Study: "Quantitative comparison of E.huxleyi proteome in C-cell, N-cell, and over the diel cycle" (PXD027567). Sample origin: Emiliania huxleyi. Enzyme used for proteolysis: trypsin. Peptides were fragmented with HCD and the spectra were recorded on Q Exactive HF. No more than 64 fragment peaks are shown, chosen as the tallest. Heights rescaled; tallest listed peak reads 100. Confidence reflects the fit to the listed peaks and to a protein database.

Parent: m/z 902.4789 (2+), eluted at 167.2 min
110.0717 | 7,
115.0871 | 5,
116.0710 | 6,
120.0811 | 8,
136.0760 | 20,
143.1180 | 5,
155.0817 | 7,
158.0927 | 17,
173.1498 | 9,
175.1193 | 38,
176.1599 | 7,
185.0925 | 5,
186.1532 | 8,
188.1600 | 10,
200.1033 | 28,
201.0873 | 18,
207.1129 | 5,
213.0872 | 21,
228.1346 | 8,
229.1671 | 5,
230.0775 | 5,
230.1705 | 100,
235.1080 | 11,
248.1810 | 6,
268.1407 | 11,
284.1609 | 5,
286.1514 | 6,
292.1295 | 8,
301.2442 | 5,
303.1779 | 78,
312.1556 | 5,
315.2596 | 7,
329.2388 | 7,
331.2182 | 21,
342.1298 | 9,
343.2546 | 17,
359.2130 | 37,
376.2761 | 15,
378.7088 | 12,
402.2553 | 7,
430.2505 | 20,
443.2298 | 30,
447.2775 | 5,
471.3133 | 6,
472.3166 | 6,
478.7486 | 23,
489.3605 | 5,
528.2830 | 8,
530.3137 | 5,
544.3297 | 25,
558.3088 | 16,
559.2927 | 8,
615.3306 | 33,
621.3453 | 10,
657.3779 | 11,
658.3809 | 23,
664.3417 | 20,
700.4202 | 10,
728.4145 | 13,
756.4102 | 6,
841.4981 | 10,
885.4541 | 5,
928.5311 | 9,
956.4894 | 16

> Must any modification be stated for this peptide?
Yes, list a TMT 6/10/11-plex tag on the N-terminus.

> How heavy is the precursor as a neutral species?
In daltons, 1802.943, from (m/z − 1.00728) × 2.

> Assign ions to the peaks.
y1 +R 175.1193, y3 +GA 303.1779, y6 +VFD 664.3417, b1 +[TMT6plex]-E 359.2130, b2 +A 430.2505, b3 +Q 558.3088, b4 +G 615.3306, b5 +I 728.4145, b6 +L 841.4981, b7 +S 928.5311, y1-NH3 158.0927, y3-NH3 286.1514, a1 331.2182, a2 402.2553, a3 530.3137, a5 700.4202, int. PDV 312.1556, imm. F 120.0811, whole tag 230.1705

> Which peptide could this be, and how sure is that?
[TMT6plex]-EAQGILSPDVFDGAR
Reliability: 99%
Also possible: -

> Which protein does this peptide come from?
Uncharacterized protein (EHUX00137_LOCUS26034, A0A7S3SSK6), residues 55 to 69 (not unique: other genes encoding it, 1).

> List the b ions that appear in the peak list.
b1, b2, b3, b4, b5, b6 and b7.